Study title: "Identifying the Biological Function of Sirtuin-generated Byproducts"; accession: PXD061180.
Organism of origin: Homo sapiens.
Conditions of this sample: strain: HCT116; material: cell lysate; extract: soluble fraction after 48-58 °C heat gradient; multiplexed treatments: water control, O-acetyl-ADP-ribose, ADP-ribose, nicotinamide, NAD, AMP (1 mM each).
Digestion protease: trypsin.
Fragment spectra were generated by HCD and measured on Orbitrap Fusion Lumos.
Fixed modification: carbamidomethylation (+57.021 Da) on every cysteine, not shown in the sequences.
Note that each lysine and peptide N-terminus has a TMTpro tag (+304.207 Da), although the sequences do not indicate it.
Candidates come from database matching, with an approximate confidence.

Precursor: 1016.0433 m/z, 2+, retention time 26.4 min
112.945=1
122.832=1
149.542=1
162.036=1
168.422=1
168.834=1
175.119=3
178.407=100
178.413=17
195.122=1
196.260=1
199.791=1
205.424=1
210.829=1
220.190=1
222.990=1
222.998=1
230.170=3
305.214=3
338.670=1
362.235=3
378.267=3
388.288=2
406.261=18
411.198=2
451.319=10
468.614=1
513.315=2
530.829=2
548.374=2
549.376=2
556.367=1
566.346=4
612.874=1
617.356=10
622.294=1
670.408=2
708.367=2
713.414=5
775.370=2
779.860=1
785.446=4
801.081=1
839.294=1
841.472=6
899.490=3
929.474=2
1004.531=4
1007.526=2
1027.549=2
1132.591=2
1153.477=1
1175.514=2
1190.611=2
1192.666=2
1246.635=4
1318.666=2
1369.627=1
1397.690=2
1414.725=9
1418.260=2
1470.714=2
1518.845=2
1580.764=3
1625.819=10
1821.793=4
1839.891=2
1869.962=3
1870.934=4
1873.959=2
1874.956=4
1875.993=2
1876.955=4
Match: TPNPANQYQFDK - firm
Precursor mass error: +0.1 ppm
Cleavages seen: 9 of 11
From protein: THO complex subunit 5 (THOC5, Q13769)
Residues: 413-424
Measured neutral mass: 2030.072 Da
Assignments:
305.214  whole tag
378.267  a1
406.261  b1
411.198  PANQ internal
451.319  y1
566.346  y2
617.356  b3
622.294  PNPANQ internal
713.414  y3
785.446  b5
841.472  y4
899.490  b6
1004.531  y5
1007.526  precursor-NH3++
1027.549  b7
1132.591  y6
1190.611  b8
1246.635  y7
1318.666  b9
1397.690  y9-NH3
1414.725  y9
1580.764  b11
1625.819  y11